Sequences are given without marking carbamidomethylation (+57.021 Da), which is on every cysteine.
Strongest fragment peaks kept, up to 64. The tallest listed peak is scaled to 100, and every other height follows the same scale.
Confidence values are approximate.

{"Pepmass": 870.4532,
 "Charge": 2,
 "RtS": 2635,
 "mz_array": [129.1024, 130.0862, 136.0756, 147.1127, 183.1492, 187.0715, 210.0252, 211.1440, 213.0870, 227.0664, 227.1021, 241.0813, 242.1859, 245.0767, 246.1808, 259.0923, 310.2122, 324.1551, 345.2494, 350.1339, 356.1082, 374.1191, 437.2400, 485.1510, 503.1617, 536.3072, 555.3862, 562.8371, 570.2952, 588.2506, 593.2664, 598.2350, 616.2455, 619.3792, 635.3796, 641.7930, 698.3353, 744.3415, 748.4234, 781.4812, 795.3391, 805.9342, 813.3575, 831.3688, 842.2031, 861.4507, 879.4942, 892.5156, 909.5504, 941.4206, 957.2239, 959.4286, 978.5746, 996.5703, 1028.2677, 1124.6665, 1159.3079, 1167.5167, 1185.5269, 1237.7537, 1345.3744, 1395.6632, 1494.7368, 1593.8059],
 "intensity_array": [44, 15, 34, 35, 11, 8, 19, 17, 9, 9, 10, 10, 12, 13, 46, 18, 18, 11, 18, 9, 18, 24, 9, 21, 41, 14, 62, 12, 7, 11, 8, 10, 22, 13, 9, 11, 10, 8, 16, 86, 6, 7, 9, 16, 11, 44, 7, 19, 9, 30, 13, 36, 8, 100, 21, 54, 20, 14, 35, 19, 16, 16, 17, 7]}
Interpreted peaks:
  129.1024 y1-H2O
  130.0862 y1-NH3
  147.1127 y1
  183.1492 int PL-CO
  211.1440 int PL
  227.0664 b2-H2O
  227.1021 int PE
  241.0813 int EE-H2O
  242.1859 int LK
  245.0767 b2
  246.1808 y2
  259.0923 int EE
  310.2122 int PLV
  324.1551 int PEP
  345.2494 y3
  356.1082 b3-H2O
  374.1191 b3
  437.2400 int PEPL
  485.1510 b4-H2O
  503.1617 b4
  536.3072 int PEPLV
  555.3862 y5
  562.8371 y10^2+
  588.2506 a5
  593.2664 b10^2+
  598.2350 b5-H2O
  616.2455 b5
  619.3792 y11^2+
  635.3796 int PEPLVV
  641.7930 b11^2+
  698.3353 b12^2+
  744.3415 b6
  748.4234 y13^2+
  781.4812 y7
  805.9342 y14^2+
  813.3575 b7-H2O
  831.3688 b7
  861.4507 p-H2O^2+
  892.5156 y8-NH3
  941.4206 b8-H2O
  959.4286 b8
  996.5703 y9
  1124.6665 y10
  1167.5167 b10-H2O
  1185.5269 b10
  1237.7537 y11
  1395.6632 b12
  1494.7368 b13
  1593.8059 b14
Match: EDEELKSQPEPLVVK
Chance of being right: 0.99
Molecular formula: C76H126N18O28; Calculated mass: 1738.8989 Da; Precursor error: -4.0 ppm; Bond coverage: 13 of 14; Source protein: Methanethiol oxidase (SELENBP1, Q13228); Location: 365-379; Taxon: Homo sapiens; Neutral mass: 1738.892 Da; Residues the ladder does not order: P9-E10

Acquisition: Sample from Homo sapiens. The sample: material: lung tissue; clinical group: lung adenocarcinoma tumor; method: nanoLC-MS/MS, Q Exactive Plus, data-dependent, label-free. The fragmentation method was HCD.